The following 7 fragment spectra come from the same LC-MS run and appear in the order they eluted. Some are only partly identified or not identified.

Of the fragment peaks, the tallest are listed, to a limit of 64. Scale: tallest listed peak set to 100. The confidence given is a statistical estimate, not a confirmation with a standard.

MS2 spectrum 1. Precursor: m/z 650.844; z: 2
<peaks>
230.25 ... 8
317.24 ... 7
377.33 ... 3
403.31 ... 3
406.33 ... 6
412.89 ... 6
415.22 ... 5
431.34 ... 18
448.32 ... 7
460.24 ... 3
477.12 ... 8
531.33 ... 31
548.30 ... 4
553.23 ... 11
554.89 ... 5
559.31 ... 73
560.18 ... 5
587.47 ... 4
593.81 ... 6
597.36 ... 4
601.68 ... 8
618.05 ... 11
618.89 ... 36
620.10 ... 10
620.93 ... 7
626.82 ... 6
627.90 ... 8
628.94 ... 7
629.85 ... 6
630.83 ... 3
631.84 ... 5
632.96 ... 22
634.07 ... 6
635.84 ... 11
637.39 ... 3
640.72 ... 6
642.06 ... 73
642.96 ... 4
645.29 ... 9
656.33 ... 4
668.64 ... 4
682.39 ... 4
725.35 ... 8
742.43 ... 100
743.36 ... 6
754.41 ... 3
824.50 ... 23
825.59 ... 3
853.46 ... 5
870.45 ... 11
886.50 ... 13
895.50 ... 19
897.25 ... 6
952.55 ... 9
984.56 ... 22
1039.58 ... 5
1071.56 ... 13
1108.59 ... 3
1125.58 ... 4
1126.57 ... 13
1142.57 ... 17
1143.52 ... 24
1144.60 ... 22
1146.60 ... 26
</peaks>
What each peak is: 317.24 = b1; 403.31 = a2; 406.33 = y4; 431.34 = b2; 460.24 = y5-NH3; 531.33 = a3; 548.30 = y6; 559.31 = b3; 560.18 = b3 iso1; 642.06 = p-H2O 2+; 645.29 = y7; 656.33 = b4; 742.43 = y8; 743.36 = y8 iso1; 824.50 = b6; 825.59 = b6 iso1; 853.46 = y9-NH3; 870.45 = y9; 895.50 = b7; 952.55 = b8; 984.56 = y10; 1039.58 = b9; 1108.59 = b10-H2O; 1126.57 = b10
Proposed peptide: (+229.16)-SNQPPAAGSSR 0.99
Modified residues: a TMT 6/10/11-plex tag on the N-terminus | Chemical formula: C50[13C]4H90N17[15N]O19 | Monoisotopic mass: 1299.6734 Da | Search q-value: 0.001 | Taxon: Homo sapiens | Measured neutral mass: 1299.673 Da | Residues the ladder does not order: none

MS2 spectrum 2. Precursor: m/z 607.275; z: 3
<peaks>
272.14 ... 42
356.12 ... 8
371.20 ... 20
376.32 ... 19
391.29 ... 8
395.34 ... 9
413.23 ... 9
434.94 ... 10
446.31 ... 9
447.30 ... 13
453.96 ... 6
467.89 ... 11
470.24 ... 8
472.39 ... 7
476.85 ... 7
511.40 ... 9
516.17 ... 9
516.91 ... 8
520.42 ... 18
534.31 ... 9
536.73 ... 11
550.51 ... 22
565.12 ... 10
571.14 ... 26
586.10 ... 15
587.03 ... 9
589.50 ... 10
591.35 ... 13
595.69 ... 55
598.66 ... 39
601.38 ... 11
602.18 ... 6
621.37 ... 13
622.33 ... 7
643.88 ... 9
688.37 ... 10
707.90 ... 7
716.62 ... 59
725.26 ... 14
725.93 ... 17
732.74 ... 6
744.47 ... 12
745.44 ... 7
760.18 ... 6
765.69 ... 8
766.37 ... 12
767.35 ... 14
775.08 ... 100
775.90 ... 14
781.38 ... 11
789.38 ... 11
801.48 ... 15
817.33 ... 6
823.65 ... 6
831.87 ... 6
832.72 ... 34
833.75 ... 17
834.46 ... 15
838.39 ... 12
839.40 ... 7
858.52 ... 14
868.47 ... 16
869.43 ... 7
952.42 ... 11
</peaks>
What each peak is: 272.14 = y2; 371.20 = y3; 391.29 = y6 2+; 434.94 = y7 2+; 467.89 = b7-H2O 2+; 476.85 = b7 2+; 511.40 = b8-H2O 2+; 516.17 = y8 2+ or y4-H2O; 520.42 = b8 2+; 534.31 = y4; 591.35 = b9-H2O 2+; 595.69 = y10 2+; 601.38 = p-H2O 3+; 621.37 = y5; 622.33 = y5 iso1; 688.37 = b5; 716.62 = b11-H2O 2+; 725.26 = b11 2+; 775.08 = b12 2+; 781.38 = y6; 789.38 = b6; 823.65 = b13 2+; 868.47 = y7; 869.43 = y7 iso1; 952.42 = b7
Proposed peptide: (+229.16)-DN(+0.98)GNGTYSC(+57.02)SYVPR 0.50; (+229.16)-DNGN(+0.98)GTYSC(+57.02)SYVPR 0.45
Taxon: Homo sapiens | Measured neutral mass: 1818.803 Da

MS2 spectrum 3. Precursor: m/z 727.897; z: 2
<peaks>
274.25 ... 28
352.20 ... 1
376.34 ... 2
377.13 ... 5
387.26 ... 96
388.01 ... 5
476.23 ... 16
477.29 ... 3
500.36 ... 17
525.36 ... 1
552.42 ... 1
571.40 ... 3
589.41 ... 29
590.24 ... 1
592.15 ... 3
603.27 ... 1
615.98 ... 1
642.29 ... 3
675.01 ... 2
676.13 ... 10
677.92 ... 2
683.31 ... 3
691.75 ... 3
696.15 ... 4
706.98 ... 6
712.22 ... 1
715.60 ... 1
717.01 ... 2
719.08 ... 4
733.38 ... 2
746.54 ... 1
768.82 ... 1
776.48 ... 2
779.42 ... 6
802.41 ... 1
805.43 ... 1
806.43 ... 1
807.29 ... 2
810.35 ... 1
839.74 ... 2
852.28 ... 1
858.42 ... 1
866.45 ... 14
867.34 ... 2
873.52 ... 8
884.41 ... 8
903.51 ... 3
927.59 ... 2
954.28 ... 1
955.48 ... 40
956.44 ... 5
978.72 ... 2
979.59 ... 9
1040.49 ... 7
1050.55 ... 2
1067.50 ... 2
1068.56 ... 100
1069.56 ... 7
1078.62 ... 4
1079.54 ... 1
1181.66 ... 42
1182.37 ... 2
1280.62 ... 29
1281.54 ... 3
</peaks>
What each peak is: 274.25 = y2; 377.13 = b1; 387.26 = y3; 476.23 = b2; 477.29 = b2 iso1; 500.36 = y4; 589.41 = b3; 590.24 = b3 iso1; 719.08 = p-H2O 2+; 733.38 = b5; 779.42 = y7; 866.45 = y8; 867.34 = y8 iso1; 884.41 = b6; 955.48 = b7; 956.44 = b7 iso1; 979.59 = y9; 1040.49 = a8; 1050.55 = b8-H2O; 1068.56 = b8; 1069.56 = b8 iso1; 1078.62 = y10; 1079.54 = y10 iso1; 1181.66 = b9; 1280.62 = b10; 1281.54 = b10 iso1
Proposed peptide: (+229.16)-M(+15.99)VLSGC(+47.98)AIIVR 0.90
Modified residues: a TMT 6/10/11-plex tag on the N-terminus, oxidation on M1 and trioxidation on C6 | Chemical formula: C58[13C]4H112N15[15N]O19S2 | Monoisotopic mass: 1453.7836 Da | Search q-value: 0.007 | Taxon: Homo sapiens | Measured neutral mass: 1453.779 Da | Residues the ladder does not order: none

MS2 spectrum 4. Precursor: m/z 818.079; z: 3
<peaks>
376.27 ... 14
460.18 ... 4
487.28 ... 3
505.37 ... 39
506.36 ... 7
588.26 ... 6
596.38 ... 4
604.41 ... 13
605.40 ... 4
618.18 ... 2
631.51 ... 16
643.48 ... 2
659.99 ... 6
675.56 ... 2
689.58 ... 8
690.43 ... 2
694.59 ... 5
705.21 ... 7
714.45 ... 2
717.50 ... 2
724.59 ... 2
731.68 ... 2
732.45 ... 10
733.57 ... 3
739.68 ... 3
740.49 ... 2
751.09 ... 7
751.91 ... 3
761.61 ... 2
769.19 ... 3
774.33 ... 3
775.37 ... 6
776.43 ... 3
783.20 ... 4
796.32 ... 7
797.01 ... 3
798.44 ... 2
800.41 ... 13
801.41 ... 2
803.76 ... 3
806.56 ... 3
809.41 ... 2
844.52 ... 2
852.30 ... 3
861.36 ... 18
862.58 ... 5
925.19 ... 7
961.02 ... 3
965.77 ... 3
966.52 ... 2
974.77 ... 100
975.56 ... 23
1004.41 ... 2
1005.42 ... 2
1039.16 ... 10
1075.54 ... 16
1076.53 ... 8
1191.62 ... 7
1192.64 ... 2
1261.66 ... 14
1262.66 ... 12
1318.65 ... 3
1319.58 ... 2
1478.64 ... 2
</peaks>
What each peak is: 376.27 = y1; 460.18 = b2; 487.28 = y2-H2O; 505.37 = y2; 506.36 = y2 iso1; 596.38 = y8 2+; 604.41 = y3; 605.40 = y3 iso1; 631.51 = b9 2+; 659.99 = b10 2+; 689.58 = y9 2+; 714.45 = y4-H2O; 732.45 = y4; 733.57 = y4 iso1; 775.37 = b5; 776.43 = b5 iso1; 861.36 = y5 or b13 2+; 974.77 = b15 2+ or y6; 1004.41 = b7; 1039.16 = b16 2+; 1075.54 = b8; 1076.53 = b8 iso1; 1191.62 = y8; 1192.64 = y8 iso1; 1261.66 = b9; 1262.66 = b9 iso1; 1318.65 = b10; 1319.58 = b10 iso1; 1478.64 = b11
Proposed peptide: (+229.16)-MVSDINN(+0.98)AWGC(+57.02)LEQVEK(+229.16) 0.55; (+229.16)-MVSDIN(+0.98)NAWGC(+57.02)LEQVEK(+229.16) 0.40
Taxon: Homo sapiens | Measured neutral mass: 2451.215 Da

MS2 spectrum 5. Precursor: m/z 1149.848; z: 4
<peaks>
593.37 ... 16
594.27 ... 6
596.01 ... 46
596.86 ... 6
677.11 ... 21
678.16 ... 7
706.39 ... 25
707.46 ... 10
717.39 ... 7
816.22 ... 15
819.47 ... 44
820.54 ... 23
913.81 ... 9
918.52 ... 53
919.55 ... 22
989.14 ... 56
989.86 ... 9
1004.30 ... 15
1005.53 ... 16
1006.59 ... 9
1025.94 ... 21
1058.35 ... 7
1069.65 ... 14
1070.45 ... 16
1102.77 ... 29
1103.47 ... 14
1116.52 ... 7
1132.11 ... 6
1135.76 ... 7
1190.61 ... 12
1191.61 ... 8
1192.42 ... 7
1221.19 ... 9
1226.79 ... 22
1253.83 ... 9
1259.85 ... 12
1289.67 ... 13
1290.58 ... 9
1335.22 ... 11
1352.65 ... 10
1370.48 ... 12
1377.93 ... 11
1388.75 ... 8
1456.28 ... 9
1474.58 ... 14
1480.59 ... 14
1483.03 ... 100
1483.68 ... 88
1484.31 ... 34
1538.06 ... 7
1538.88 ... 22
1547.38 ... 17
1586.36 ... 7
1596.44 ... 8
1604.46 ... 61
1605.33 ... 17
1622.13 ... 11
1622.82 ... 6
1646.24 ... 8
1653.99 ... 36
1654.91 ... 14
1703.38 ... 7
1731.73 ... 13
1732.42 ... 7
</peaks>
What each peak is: 593.37 = y5 or b3; 596.01 = b9 2+; 677.11 = y9 2+; 706.39 = b4; 707.46 = b4 iso1; 819.47 = b5; 820.54 = b5 iso1; 913.81 = y18 3+; 918.52 = b6; 919.55 = b6 iso1; 989.14 = y20 3+; 1005.53 = b7; 1006.59 = b7 iso1; 1069.65 = y22 3+; 1102.77 = y23 3+; 1116.52 = b8-NH3; 1135.76 = y24 3+; 1190.61 = b9; 1191.61 = b9 iso1; 1289.67 = b10; 1290.58 = b10 iso1; 1352.65 = y9; 1377.93 = y31 3+ or b29 3+; 1388.75 = b11; 1483.03 = b22 2+ or y20 2+; 1622.13 = b24 2+; 1731.73 = y25 2+
Proposed peptide: (+229.16)-YAELLVSQGVVNQPEYEEEISK(+229.16)YDK(+229.16)IC(+57.02)EEAFAR via the M+2 peak 0.75; (+229.16)-YAELLVSQGVVN(+0.98)QPEYEEEISK(+229.16)YDK(+229.16)IC(+57.02)EEAFAR via the M+1 peak 0.05; (+229.16)-YAELLVSQGVVNQ(+0.98)PEYEEEISK(+229.16)YDK(+229.16)IC(+57.02)EEAFAR via the M+1 peak 0.05
Taxon: Homo sapiens | Measured neutral mass: 4595.363 Da (M+2 peak)

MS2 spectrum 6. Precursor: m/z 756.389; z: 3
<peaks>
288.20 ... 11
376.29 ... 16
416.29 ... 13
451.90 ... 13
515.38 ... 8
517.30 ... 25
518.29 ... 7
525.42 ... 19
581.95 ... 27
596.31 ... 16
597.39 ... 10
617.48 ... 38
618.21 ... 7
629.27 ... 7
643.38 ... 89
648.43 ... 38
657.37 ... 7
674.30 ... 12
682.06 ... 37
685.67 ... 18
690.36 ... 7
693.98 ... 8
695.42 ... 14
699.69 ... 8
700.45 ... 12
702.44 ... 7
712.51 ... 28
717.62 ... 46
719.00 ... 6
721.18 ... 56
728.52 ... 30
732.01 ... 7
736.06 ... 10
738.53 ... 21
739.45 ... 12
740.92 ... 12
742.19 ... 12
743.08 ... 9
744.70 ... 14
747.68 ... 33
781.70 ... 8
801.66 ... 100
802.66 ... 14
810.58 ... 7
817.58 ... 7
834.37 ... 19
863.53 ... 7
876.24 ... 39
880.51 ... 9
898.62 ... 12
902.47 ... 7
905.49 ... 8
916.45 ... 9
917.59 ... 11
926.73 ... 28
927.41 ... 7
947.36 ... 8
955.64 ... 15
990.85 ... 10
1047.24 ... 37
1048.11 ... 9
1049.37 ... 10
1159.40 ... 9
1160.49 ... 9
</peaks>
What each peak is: 288.20 = y2; 416.29 = y3; 517.30 = y4; 518.29 = y4 iso1; 581.95 = b9 2+; 617.48 = b10 2+; 648.43 = y5; 682.06 = b11 2+; 717.62 = b12 2+; 719.00 = y13 2+; 747.68 = y6; 801.66 = b14-H2O 2+; 810.58 = b14 2+; 817.58 = y7-NH3; 834.37 = y7; 876.24 = b15 2+; 902.47 = b7; 905.49 = y8; 917.59 = b16-H2O 2+; 926.73 = b16 2+; 990.85 = b17 2+; 1047.24 = b18 2+; 1049.37 = b8
Proposed peptide: (+229.16)-N(+0.98)DATAQAFLAEASVMTQLR 0.60; (+229.16)-NDATAQ(+0.98)AFLAEASVMTQLR 0.25
Taxon: Homo sapiens | Measured neutral mass: 2266.145 Da

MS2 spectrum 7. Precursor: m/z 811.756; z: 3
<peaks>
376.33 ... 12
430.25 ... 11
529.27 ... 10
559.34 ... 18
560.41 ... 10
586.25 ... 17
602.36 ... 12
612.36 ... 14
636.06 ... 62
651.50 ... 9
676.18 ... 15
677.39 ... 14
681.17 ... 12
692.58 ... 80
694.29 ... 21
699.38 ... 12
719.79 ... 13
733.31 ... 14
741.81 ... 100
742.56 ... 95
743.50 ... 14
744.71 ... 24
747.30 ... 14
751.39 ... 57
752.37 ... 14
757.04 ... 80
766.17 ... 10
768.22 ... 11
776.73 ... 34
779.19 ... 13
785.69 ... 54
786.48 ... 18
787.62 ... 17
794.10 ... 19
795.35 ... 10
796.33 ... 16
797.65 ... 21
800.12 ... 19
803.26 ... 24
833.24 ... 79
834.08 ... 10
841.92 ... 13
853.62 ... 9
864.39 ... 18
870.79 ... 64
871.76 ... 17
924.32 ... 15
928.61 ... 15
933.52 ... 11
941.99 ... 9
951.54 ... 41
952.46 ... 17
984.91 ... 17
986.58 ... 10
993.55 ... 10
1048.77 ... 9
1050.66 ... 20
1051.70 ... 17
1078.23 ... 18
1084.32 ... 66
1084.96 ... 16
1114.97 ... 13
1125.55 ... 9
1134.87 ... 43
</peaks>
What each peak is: 430.25 = b2; 559.34 = b3; 636.06 = b10 2+; 692.58 = b11 2+; 694.29 = y6; 741.81 = b12 2+; 751.39 = y7; 752.37 = y7 iso1; 776.73 = b13-H2O 2+; 785.69 = b13 2+; 833.24 = b14-H2O 2+; 841.92 = b14 2+; 864.39 = y8; 870.79 = b15 2+; 933.52 = y9-H2O; 951.54 = y9; 952.46 = y9 iso1; 1048.77 = b18 2+; 1050.66 = y10; 1051.70 = y10 iso1; 1084.32 = b19 2+; 1134.87 = b20 2+
Proposed peptide: (+229.16)-VTEPSAPC(+57.02)QALVSIGDLQATF 0.90
Modified residues: a TMT 6/10/11-plex tag on the N-terminus and carbamidomethylation on C8 | Chemical formula: C104[13C]4H174N25[15N]O35S | Monoisotopic mass: 2432.2460 Da | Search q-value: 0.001 | Taxon: Homo sapiens | Measured neutral mass: 2432.246 Da | Residues the ladder does not order: V1-T2, P4-A10, D16-Q18

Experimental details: This sample is of Homo sapiens origin. Conditions of this sample: fraction: 5. Protease used: trypsin. These are CID spectra acquired on Orbitrap Fusion Lumos. Fragment masses are of low resolution, good to about 0.5 m/z.